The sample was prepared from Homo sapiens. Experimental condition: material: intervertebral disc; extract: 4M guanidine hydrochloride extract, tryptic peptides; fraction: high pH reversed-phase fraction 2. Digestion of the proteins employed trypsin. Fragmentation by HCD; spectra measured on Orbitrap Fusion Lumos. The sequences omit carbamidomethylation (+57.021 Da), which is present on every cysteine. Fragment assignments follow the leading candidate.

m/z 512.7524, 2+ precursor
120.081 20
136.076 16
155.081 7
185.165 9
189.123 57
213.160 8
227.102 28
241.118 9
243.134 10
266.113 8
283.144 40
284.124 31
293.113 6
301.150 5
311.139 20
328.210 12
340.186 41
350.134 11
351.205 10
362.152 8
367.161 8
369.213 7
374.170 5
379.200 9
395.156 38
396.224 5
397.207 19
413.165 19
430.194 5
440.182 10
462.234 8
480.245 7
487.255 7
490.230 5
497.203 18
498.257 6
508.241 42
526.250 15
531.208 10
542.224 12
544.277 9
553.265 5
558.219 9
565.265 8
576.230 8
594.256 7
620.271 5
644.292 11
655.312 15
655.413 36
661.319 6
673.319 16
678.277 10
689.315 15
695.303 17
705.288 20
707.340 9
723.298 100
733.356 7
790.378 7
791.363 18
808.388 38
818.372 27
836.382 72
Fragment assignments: 120.081 = F immonium; 136.076 = Y immonium; 189.123 = y(2); 266.113 = int. EGP-H2O; 283.144 = a(2); 284.124 = int. EGP; 311.139 = b(2); 340.186 = int. PEL; 350.134 = int. YEG; 397.207 = int. GPEL; 413.165 = int. EGPE; 440.182 = b(3); 497.203 = b(4); 594.256 = b(5); 695.303 = a(6); 705.288 = b(6)-H2O; 723.298 = b(6); 808.388 = a(7); 818.372 = b(7)-H2O; 836.382 = b(7)
Proposed peptide: FYEGPELVA
ID confidence: 99%
Other possibilities: none found
Theoretical neutral mass: 1023.4913 Da
Share of listed intensity explained: 55%
Protein's organism: Homo sapiens
Precursor neutral mass: 1023.490 Da
Order not shown by the fragments: F1-Y2, V8-A9